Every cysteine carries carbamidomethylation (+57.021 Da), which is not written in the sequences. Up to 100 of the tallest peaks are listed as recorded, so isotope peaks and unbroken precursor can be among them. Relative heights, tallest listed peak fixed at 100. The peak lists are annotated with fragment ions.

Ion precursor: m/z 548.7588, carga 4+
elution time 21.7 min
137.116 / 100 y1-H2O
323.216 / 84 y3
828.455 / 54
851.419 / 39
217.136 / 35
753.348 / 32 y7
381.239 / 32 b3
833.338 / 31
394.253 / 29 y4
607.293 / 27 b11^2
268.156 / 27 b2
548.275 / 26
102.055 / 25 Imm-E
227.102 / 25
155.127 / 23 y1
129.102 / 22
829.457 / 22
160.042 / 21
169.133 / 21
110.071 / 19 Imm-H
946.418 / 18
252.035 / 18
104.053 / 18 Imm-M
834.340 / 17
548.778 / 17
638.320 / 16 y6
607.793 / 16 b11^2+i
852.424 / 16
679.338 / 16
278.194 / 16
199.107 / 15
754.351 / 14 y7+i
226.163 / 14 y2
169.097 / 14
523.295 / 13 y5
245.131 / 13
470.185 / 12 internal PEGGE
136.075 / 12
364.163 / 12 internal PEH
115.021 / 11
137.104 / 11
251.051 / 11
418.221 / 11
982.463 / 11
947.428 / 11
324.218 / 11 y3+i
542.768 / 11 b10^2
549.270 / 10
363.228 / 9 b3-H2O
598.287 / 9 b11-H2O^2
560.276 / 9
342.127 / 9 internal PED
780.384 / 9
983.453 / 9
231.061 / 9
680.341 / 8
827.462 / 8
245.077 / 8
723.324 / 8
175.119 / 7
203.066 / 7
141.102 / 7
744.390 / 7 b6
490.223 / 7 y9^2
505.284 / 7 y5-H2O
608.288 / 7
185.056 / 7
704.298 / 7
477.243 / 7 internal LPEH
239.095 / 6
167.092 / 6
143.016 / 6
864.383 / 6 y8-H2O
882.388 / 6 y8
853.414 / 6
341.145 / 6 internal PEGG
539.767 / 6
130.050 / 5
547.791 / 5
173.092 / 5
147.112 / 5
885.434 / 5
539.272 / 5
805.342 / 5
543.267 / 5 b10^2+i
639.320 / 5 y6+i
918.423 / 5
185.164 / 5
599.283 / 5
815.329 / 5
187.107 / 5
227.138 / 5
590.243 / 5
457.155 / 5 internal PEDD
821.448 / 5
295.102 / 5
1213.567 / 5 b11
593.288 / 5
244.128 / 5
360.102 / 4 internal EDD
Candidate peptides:
1. MK(+8.01)LPEHPEGGEPEDDEAPAK(+8.01), 0.99
Modified residues: a heavy SILAC label on K2 and a heavy SILAC label on K20
Chemical formula: C80[13C]12H142N20[15N]4O35S
Share of listed intensity explained: 45%
Bonds covered: 13 of 19
Source protein: Cell growth-regulating nucleolar protein (LYAR, Q9NX58)
Residues: 287-306
Neutral mass: 2191.006 Da
Residues whose order the peaks leave open: M1-K2, P4-H6, P7-G10

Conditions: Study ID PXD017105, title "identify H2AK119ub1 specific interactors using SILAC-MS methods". The sample comes from Homo sapiens. Conditions of this sample: strain: HEK293T; material: nuclear extract pull-down; extract: mononucleosome pull-down, in-gel digest; bait: H2AK119ub1 mononucleosome and unmodified H2A mononucleosome mixed. enzyme=trypsin. Acquisition: HCD on Q Exactive.